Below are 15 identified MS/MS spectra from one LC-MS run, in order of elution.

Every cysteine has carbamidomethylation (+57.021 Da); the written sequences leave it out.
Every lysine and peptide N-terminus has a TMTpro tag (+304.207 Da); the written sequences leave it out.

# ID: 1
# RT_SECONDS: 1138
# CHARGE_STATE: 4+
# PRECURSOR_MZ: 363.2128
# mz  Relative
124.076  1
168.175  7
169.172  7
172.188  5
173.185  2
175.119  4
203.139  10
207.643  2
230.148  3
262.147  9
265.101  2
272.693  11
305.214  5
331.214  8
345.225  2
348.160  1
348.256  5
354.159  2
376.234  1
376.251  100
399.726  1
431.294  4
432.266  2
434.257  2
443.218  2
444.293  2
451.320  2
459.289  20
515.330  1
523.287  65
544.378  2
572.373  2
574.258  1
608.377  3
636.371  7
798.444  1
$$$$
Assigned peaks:
- y1 +R, 175.12
- y3 +VA, 345.23
- y4 +V, 444.29
- y5 +A, 515.33
- b4, 798.44
- b4^2, 399.73
- cleaved tag, 305.21
Possible sequences:
1. HDLQHAVVAR - probable, 90%
PTMs: only the fixed ones
Elemental formula: C57[13C]7H105N19[15N]2O17
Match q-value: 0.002

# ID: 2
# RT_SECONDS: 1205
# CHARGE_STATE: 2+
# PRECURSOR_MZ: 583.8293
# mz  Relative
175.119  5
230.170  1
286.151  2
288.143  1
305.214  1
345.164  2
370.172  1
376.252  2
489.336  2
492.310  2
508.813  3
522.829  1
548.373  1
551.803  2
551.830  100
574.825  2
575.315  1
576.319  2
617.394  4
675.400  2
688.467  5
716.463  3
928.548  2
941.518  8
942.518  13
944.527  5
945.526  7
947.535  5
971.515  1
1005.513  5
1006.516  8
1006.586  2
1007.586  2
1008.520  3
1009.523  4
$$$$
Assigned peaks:
- y1 +R, 175.12
- b1 +A, 376.25
- b2 +L, 489.34
- b3 +Q, 617.39
- b4 +V, 716.46
- y2-H2O, 286.15
- b6-CH4SO, 928.55
- a4, 688.47
- precursor-CH4SO^2, 551.83
- precursor-H2O^2, 574.83
- precursor-NH3^2, 575.32
- cleaved tag, 305.21
Possible sequences:
1. ALQVM(ox)ER - probable, 90%
PTMs: oxidation on M5
Elemental formula: C43[13C]7H88N12[15N]2O15S
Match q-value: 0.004

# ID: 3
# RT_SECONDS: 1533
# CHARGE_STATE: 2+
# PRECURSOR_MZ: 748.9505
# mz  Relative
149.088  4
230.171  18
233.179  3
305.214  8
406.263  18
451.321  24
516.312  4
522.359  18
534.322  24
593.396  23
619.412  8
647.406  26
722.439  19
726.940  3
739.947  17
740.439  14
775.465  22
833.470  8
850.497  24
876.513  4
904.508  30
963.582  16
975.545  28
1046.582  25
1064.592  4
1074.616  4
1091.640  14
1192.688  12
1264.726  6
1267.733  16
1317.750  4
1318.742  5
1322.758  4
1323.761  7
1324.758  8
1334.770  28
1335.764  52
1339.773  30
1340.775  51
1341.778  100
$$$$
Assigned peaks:
- y1 +K, 451.32
- y2 +A, 522.36
- y3 +A, 593.40
- y4 +E, 722.44
- y5 +Q, 850.50
- y6 +I, 963.58
- y7 +Q, 1091.64
- b1 +T, 406.26
- b2 +Q, 534.32
- b3 +I, 647.41
- b4 +Q, 775.47
- b5 +E, 904.51
- b6 +A, 975.55
- b7 +A, 1046.58
- y5-NH3, 833.47
- y7-NH3, 1074.62
- b2-H2O, 516.31
- a3, 619.41
- a5, 876.51
- precursor-H2O^2, 739.95
- precursor-NH3^2, 740.44
- cleaved tag, 305.21
Possible sequences:
1. TQIQEAAK - secure, 99%
PTMs: only the fixed ones
Elemental formula: C53[13C]14H115N13[15N]4O20
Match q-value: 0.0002

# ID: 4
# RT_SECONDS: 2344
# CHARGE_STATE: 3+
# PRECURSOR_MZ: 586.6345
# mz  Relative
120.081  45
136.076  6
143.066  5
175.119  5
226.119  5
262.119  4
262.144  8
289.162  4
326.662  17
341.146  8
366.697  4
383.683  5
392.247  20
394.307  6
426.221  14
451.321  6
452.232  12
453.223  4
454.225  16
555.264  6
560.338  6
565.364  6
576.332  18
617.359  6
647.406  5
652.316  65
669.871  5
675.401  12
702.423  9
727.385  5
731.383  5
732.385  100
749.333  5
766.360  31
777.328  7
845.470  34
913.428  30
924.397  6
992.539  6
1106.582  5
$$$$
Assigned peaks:
- y1 +R, 175.12
- y2 +N, 289.16
- y3 +H, 426.22
- y4 +E, 555.26
- y5 +P, 652.32
- y5^2, 326.66
- y6 +N, 766.36
- y6^2, 383.68
- y7 +F, 913.43
- b1 +S, 392.25
- b3 +PA, 560.34
- b4 +G, 617.36
- b5 +D, 732.39
- b6 +I, 845.47
- b7 +F, 992.54
- b8 +N, 1106.58
- y6-NH3, 749.33
- internal PAG, 226.12
- internal FN, 262.12
- internal NPE, 341.15
- Imm-F, 120.08
Possible sequences:
1. SPAGDIFNPEHNR - secure, 99%
PTMs: only the fixed ones
Elemental formula: C70[13C]7H117N21[15N]2O24
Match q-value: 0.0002

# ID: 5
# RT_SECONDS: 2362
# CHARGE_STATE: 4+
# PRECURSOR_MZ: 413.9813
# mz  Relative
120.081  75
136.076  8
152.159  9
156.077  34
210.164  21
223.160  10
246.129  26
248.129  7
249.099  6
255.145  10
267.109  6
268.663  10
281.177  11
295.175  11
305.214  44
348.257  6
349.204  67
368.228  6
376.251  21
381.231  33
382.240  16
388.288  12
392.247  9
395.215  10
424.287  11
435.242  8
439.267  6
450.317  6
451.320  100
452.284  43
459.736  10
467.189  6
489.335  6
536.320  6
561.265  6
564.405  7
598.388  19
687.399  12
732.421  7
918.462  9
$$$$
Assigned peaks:
- y1 +K, 451.32
- y2 +F, 598.39
- y3^2 +H, 368.23
- b1 +F, 452.28
- b2^2 +H, 295.18
- b4^2 +AE, 395.22
- b5 +E, 918.46
- b5^2, 459.74
- a1, 424.29
- internal EH-H2O, 249.10
- internal EH, 267.11
- internal HAEE, 467.19
- Imm-F, 120.08
- cleaved tag, 305.21
Possible sequences:
1. FHAEEHFK - secure, 99%
PTMs: only the fixed ones
Elemental formula: C65[13C]14H115N15[15N]4O19
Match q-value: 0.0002

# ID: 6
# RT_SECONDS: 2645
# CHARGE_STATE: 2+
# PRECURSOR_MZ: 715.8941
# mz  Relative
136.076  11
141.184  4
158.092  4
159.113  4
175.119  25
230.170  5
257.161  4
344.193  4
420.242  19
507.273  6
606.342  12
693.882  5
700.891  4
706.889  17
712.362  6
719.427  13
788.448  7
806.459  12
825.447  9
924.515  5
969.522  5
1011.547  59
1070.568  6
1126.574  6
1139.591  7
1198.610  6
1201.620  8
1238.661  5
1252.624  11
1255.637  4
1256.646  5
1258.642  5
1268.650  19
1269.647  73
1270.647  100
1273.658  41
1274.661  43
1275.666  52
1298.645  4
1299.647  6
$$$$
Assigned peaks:
- y1 +R, 175.12
- y6, 712.36
- y7 +L, 825.45
- y8 +V, 924.52
- y9 +S, 1011.55
- b1 +D, 420.24
- b2 +S, 507.27
- b3 +V, 606.34
- b4 +L, 719.43
- b5 +S, 806.46
- b6 +Y, 969.52
- b7 +T, 1070.57
- y1-NH3, 158.09
- y2-NH3, 257.16
- y3-NH3, 344.19
- b5-H2O, 788.45
- b8-H2O, 1139.59
- b9-H2O, 1238.66
- precursor-H2O^2, 706.89
- Imm-Y, 136.08
Possible sequences:
1. DSVLSYTSVR - secure, 99%
PTMs: only the fixed ones
Elemental formula: C56[13C]7H104N14[15N]2O21
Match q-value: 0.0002

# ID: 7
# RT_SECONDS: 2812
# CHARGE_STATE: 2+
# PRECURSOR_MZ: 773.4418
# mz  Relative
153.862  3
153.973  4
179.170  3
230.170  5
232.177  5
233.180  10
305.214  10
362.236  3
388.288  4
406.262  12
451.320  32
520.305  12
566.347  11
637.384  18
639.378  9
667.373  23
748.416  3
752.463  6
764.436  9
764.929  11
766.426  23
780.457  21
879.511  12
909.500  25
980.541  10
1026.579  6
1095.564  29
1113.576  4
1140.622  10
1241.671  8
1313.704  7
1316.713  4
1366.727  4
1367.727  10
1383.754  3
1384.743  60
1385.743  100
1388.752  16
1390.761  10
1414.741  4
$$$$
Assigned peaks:
- y1 +K, 451.32
- y2 +D, 566.35
- y3 +A, 637.38
- y4 +E, 766.43
- y5 +I, 879.51
- y6 +F, 1026.58
- y7 +N, 1140.62
- b1 +T, 406.26
- b2 +N, 520.31
- b3 +F, 667.37
- b4 +I, 780.46
- b5 +E, 909.50
- b6 +A, 980.54
- b7 +D, 1095.56
- y4-H2O, 748.42
- a3, 639.38
- a4, 752.46
- precursor-H2O^2, 764.44
- precursor-NH3^2, 764.93
- cleaved tag, 305.21
Possible sequences:
1. TNFIEADK - secure, 99%
PTMs: only the fixed ones
Elemental formula: C57[13C]14H114N12[15N]4O21
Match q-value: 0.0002

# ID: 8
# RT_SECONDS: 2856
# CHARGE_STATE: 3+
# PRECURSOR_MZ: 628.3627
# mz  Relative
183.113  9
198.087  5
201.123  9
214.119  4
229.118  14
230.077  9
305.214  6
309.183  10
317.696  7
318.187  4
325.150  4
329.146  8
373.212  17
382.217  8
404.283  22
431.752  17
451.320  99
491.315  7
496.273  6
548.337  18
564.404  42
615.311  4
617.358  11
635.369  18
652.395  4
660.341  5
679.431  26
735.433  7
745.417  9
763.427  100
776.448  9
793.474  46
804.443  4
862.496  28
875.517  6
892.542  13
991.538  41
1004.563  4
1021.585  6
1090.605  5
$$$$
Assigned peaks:
- y1 +K, 451.32
- y2 +I, 564.40
- y3 +D, 679.43
- y4 +N, 793.47
- y5 +V, 892.54
- y6 +E, 1021.59
- b1 +V, 404.28
- b2 +S, 491.32
- b3 +G, 548.34
- b4 +S, 635.37
- b5 +Q, 763.43
- b6 +V, 862.50
- b7 +E, 991.54
- b8 +V, 1090.61
- y4-NH3, 776.45
- y5-NH3, 875.52
- y6-NH3, 1004.56
- b4-H2O, 617.36
- b5-H2O, 745.42
- a5, 735.43
- internal VE-CO, 201.12
- internal VN, 214.12
- internal VE, 229.12
- internal ND, 230.08
- internal VND, 329.15
- cleaved tag, 305.21
Possible sequences:
1. VSGSQVEVNDIK - secure, 99%
PTMs: only the fixed ones
Elemental formula: C69[13C]14H141N17[15N]4O27
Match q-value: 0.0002

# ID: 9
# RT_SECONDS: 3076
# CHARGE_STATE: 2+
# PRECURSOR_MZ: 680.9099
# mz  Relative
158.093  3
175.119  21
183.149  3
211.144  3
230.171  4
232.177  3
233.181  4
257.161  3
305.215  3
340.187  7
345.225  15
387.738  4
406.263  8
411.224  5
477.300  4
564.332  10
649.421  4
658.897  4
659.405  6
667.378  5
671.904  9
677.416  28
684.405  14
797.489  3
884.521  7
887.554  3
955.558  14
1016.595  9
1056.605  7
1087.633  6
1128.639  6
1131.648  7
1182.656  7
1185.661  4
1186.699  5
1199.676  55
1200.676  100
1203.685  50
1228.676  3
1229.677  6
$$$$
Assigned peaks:
- y1 +R, 175.12
- y3 +AV, 345.23
- y6 +PLE, 684.41
- y7 +I, 797.49
- y8 +S, 884.52
- y9 +A, 955.56
- b1 +T, 406.26
- b2 +A, 477.30
- b3 +S, 564.33
- b4 +I, 677.42
- b6 +PL, 887.55
- b7 +E, 1016.60
- b8 +A, 1087.63
- b9 +V, 1186.70
- y1-NH3, 158.09
- y2-NH3, 257.16
- y6-NH3, 667.38
- b4-H2O, 659.41
- a4, 649.42
- precursor-H2O^2, 671.90
- internal PLE, 340.19
- internal PLEA, 411.22
- cleaved tag, 305.22
Possible sequences:
1. TASIPLEAVR - secure, 99%
PTMs: only the fixed ones
Elemental formula: C54[13C]7H106N14[15N]2O18
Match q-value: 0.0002

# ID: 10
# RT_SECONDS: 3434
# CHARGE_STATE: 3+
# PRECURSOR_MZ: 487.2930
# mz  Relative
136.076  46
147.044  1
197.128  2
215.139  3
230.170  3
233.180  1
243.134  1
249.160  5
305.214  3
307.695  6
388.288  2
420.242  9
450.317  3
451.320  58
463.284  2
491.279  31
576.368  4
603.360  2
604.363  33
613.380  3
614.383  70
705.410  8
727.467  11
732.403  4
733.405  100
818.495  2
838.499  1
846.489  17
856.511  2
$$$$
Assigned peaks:
- y1 +K, 451.32
- y2 +Y, 614.38
- y2^2, 307.70
- y3 +I, 727.47
- y4 +E, 856.51
- b1 +D, 420.24
- b2 +A, 491.28
- b3 +L, 604.36
- b4 +E, 733.41
- b5 +I, 846.49
- y4-H2O, 838.50
- a2, 463.28
- a3, 576.37
- a4, 705.41
- a5, 818.50
- internal LE-CO, 215.14
- internal LE, 243.13
- Imm-Y, 136.08
- cleaved tag, 305.21
Possible sequences:
1. DALEIYK - secure, 98%
PTMs: only the fixed ones
Elemental formula: C55[13C]14H112N10[15N]4O19
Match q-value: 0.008

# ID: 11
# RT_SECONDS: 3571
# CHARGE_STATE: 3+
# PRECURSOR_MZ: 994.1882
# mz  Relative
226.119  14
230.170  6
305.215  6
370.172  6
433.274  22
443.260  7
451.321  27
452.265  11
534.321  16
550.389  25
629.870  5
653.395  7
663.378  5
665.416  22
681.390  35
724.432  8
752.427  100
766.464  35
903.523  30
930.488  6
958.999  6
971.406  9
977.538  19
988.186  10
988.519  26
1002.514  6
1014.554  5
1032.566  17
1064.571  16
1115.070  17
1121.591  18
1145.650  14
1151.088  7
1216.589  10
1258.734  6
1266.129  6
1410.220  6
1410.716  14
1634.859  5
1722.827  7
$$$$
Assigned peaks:
- y1 +K, 451.32
- y2 +V, 550.39
- y3 +D, 665.42
- y4 +T, 766.46
- y5 +H, 903.52
- y5^2, 452.27
- y6 +E, 1032.57
- y7 +L, 1145.65
- y8 +I, 1258.73
- y8^2, 629.87
- y12, 1634.86
- y14^2 +PQ, 930.49
- y15^2 +G, 959.00
- y16^2 +S, 1002.51
- y18^2 +PQ, 1115.07
- b1 +Q, 433.27
- b2 +T, 534.32
- b3 +F, 681.39
- b4 +A, 752.43
- b6 +PQ, 977.54
- b7 +S, 1064.57
- b8 +G, 1121.59
- b14, 1722.83
- y5-H2O^2, 443.26
- y6-H2O, 1014.55
- y21-NH3^2, 1266.13
- b3-H2O, 663.38
- a3, 653.40
- a4, 724.43
- precursor-H2O^3, 988.19
- precursor-NH3^3, 988.52
- internal PQ, 226.12
- internal PQSG, 370.17
- cleaved tag, 305.22
Possible sequences:
1. QTFAPQSGPQSSSDILEHTDVK - secure, 99%
PTMs: only the fixed ones
Elemental formula: C117[13C]14H208N30[15N]4O44
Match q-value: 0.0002

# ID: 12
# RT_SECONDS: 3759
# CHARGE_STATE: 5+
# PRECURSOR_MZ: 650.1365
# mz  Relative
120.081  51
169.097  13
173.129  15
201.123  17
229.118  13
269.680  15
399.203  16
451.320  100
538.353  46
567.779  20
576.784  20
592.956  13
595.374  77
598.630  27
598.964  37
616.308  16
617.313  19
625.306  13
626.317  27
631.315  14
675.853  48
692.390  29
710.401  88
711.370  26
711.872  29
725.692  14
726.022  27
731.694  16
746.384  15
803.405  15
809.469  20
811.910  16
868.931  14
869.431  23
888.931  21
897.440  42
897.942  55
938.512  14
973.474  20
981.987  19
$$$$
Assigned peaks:
- y1 +K, 451.32
- y2 +S, 538.35
- y2^2, 269.68
- y3 +G, 595.37
- y4 +D, 710.40
- y5 +V, 809.47
- y6 +E, 938.51
- b7^2, 576.78
- b8^2 +V, 626.32
- b9^2 +V, 675.85
- b10^2 +A, 711.37
- b12^2 +SN, 811.91
- b13^2 +N, 868.93
- b14^2 +G, 897.44
- b14^3, 598.63
- y4-H2O, 692.39
- b7-H2O^2, 567.78
- b8-H2O^2, 617.31
- b14-NH3^2, 888.93
- internal PA, 169.10
- internal TV-CO, 173.13
- internal TV, 201.12
- internal VE, 229.12
- Imm-F, 120.08
- b14^3 M+1, 598.96
- b10^2 M+1, 711.87
- b13^2 M+1, 869.43
- b14^2 M+1, 897.94
Possible sequences:
1. LHDEDHTVVASNNGPAFTVEVDGSK - secure, 99%
PTMs: only the fixed ones
Elemental formula: C128[13C]14H222N34[15N]4O48
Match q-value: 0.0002

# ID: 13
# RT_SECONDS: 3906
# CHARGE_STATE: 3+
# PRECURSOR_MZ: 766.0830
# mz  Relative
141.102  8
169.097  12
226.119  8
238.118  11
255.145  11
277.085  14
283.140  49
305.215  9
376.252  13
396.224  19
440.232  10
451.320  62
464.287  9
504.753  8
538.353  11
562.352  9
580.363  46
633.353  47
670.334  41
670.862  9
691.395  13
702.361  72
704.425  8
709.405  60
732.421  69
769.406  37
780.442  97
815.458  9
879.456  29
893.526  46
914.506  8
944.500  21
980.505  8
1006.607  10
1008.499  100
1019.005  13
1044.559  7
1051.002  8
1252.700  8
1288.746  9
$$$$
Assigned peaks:
- y1 +K, 451.32
- y2 +E, 580.36
- y3 +E, 709.41
- y4 +A, 780.44
- y5 +L, 893.53
- y6 +L, 1006.61
- y9 +PAN, 1288.75
- b1 +A, 376.25
- b4 +AGE, 633.35
- b5 +V, 732.42
- b6 +M(ox), 879.46
- b7 +E, 1008.50
- y2-H2O, 562.35
- y3-H2O, 691.40
- b6-CH4SO, 815.46
- b7-CH4SO, 944.50
- a5, 704.43
- a7, 980.51
- internal PA-CO, 141.10
- internal PA, 169.10
- internal M(ox)E, 277.09
- internal PAN, 283.14
- internal PANL, 396.22
- cleaved tag, 305.22
Possible sequences:
1. AAGEVM(ox)EPANLLAEEK - secure, 99%
PTMs: oxidation on M6
Elemental formula: C87[13C]14H168N20[15N]4O33S
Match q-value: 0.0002

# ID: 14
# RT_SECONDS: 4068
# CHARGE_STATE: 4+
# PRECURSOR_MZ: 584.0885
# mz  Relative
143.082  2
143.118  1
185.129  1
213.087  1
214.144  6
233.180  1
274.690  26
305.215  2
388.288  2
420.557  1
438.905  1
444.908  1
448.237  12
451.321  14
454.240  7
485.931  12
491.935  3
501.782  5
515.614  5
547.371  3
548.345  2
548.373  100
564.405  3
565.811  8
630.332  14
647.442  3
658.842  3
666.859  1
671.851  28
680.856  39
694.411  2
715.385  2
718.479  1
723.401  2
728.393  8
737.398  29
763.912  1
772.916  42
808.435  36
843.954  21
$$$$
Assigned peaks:
- y1 +K, 451.32
- y2 +P, 548.37
- y2^2, 274.69
- y3 +V, 647.44
- y4 +A, 718.48
- b6^2, 501.78
- b7^2 +Q, 565.81
- b8^2 +E, 630.33
- b9^2 +T, 680.86
- b10^2 +L, 737.40
- b11^2 +A, 772.92
- b12^2 +A, 808.44
- b13^2 +A, 843.95
- b9-H2O^2, 671.85
- b10-H2O^2, 728.39
- b11-H2O^2, 763.91
- internal AA, 143.08
- internal LA, 185.13
- cleaved tag, 305.22
Possible sequences:
1. RPEESVQETLAAAVPK - secure, 99%
PTMs: only the fixed ones
Elemental formula: C90[13C]14H175N23[15N]4O32
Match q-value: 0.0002

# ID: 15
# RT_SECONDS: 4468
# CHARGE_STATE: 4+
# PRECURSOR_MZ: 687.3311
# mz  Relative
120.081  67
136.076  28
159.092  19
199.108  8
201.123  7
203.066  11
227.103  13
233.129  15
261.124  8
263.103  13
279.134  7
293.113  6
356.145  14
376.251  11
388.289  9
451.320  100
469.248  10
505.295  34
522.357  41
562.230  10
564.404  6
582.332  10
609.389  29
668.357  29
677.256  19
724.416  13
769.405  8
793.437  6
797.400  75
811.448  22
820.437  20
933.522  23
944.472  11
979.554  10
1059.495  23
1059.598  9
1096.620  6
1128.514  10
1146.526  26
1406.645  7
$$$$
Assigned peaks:
- y1 +K, 451.32
- y2 +A, 522.36
- y3 +S, 609.39
- y4 +D, 724.42
- y5 +S, 811.45
- b1 +A, 376.25
- b2 +E, 505.30
- b3 +Y, 668.36
- b4 +E, 797.40
- b5 +F, 944.47
- b6 +D, 1059.50
- b7 +S, 1146.53
- b9 +PY, 1406.65
- y5-H2O, 793.44
- b7-H2O, 1128.51
- a4, 769.41
- internal IS, 201.12
- internal DS, 203.07
- internal PY-CO, 233.13
- internal PY, 261.12
- internal FD, 263.10
- internal EY, 293.11
- internal PYWD, 562.23
- internal PYWDD, 677.26
- Imm-F, 120.08
- Imm-Y, 136.08
- Imm-W, 159.09
Possible sequences:
1. AEYEFDSPYWDDISDSAK - secure, 99%
PTMs: only the fixed ones
Elemental formula: C112[13C]14H178N22[15N]4O42
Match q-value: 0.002

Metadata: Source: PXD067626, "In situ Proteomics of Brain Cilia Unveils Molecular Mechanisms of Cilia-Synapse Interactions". The sample material stems from Mus musculus. The sample: extract: streptavidin-enriched biotinylated proteins; fraction: fraction 5. enzyme=trypsin. For these spectra the fragmentation method was HCD.